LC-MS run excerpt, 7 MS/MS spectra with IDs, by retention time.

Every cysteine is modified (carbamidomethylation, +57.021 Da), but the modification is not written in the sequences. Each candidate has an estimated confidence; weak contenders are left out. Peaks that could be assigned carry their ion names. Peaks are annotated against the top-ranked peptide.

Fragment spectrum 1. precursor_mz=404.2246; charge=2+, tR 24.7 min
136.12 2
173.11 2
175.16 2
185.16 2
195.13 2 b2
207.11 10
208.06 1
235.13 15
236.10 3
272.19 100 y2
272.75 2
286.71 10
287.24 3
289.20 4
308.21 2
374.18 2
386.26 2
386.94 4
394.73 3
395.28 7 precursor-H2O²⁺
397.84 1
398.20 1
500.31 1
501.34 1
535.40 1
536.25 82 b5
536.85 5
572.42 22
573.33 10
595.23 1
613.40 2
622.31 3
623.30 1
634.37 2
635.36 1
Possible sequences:
* GHLLDPR (0.95)
From protein: Carbamoyl-phosphate synthase small subunit N-terminal domain-containing protein (AB1Y20_019222, A0AB34JTR3); Taxon: Prymnesium parvum

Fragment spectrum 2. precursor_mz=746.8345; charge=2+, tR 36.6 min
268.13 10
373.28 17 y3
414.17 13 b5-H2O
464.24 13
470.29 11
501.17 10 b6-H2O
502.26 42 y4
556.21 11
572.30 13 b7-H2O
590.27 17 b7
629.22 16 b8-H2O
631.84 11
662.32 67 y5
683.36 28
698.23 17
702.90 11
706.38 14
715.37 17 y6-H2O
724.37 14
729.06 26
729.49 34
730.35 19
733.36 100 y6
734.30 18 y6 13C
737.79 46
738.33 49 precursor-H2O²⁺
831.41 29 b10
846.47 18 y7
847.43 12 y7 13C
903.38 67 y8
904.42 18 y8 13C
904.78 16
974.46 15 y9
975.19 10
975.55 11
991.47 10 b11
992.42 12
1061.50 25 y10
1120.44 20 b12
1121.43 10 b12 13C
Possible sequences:
* GGTSESAGLACEPTR (0.99)
From protein: Uncharacterized protein (AB1Y20_005176, A0AB34J3J8); Taxon: Prymnesium parvum

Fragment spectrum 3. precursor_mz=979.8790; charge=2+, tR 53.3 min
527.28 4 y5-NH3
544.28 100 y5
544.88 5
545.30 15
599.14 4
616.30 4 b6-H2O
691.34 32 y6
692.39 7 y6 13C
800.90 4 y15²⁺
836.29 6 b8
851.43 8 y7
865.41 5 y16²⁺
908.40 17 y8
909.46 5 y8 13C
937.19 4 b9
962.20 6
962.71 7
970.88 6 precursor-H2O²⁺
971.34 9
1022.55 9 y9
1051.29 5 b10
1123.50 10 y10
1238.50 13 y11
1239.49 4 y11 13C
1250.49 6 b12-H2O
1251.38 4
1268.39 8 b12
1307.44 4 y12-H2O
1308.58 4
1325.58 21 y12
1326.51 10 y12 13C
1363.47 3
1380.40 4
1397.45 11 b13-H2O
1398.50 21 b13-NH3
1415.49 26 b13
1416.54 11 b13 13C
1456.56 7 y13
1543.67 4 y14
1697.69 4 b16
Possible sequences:
* NDEGSMSDTNGCFPGQSR (0.99)
From protein: Uncharacterized protein (AB1Y20_022078, A0AB34JF42); Taxon: Prymnesium parvum

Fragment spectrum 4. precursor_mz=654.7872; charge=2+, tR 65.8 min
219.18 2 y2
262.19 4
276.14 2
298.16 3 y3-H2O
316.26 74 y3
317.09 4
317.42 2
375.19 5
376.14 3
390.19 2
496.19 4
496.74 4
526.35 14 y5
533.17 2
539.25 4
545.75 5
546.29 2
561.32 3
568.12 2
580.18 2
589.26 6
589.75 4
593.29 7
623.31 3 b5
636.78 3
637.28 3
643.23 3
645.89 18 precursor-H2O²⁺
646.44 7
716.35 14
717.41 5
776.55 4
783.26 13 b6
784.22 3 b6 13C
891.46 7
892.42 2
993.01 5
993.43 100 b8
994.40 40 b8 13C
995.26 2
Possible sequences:
* KCSCSCPLPSL (0.99)
From protein: ShKT domain-containing protein (AB1Y20_022874, A0AB34JDC8); Taxon: Prymnesium parvum

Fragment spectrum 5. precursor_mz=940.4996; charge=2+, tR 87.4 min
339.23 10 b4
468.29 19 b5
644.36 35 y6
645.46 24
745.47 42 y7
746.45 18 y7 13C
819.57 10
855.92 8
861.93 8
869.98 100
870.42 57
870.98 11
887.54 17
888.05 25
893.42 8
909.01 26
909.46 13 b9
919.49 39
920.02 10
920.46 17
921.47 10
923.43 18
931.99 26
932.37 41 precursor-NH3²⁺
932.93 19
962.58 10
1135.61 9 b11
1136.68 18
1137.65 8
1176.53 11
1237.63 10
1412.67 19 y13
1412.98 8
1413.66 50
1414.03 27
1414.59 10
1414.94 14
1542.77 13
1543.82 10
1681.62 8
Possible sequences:
* AAPVEPTNELLTPTDLAK (0.90)
From protein: Polyglutamine tract-binding protein 1 (AB1Y20_017628, A0AB34JMC3); Taxon: Prymnesium parvum

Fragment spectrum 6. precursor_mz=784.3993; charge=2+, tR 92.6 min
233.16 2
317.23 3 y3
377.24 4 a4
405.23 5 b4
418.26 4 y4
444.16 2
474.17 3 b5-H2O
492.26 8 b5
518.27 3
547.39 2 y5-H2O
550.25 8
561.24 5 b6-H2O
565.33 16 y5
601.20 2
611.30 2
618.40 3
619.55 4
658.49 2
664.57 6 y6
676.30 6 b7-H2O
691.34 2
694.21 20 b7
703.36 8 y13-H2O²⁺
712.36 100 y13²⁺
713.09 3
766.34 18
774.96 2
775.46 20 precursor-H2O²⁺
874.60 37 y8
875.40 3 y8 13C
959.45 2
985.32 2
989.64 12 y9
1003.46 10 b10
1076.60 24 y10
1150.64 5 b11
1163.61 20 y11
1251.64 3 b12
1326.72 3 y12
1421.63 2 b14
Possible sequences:
* GSPYSSDPIVFTGLK (0.99)
From protein: Endoplasmic reticulum resident protein 29 (AB1Y20_015816, A0AB34JZJ9); Taxon: Prymnesium parvum

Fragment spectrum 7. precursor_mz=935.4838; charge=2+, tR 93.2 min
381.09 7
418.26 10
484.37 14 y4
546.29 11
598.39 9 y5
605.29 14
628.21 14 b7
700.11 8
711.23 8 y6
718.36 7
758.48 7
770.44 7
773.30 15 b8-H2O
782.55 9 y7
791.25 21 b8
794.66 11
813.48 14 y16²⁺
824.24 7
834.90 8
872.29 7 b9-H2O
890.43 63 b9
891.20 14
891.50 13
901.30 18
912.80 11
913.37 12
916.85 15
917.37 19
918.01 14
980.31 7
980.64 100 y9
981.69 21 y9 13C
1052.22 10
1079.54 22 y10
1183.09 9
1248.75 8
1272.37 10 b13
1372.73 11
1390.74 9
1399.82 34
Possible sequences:
* EDPTGGAYVPTALNPIVR (0.90)
From protein: Kinesin-like protein (AB1Y20_014860, A0AB34JYE6); Taxon: Prymnesium parvum

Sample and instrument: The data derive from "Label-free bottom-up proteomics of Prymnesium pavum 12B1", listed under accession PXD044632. The sample comes from Prymnesium parvum. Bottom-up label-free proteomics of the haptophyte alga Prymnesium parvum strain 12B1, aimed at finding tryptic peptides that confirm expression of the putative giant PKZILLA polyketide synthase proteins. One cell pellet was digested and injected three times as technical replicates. Sample conditions: strain: 12B1; material: lyophilized cell pellet; extract: tryptic peptides (urea/SDS lysate). The peptides come from proteins digested with trypsin. The fragmentation method was CID, and the measurements were made on Orbitrap Fusion. Expect fragment mass errors of up to 0.5 m/z.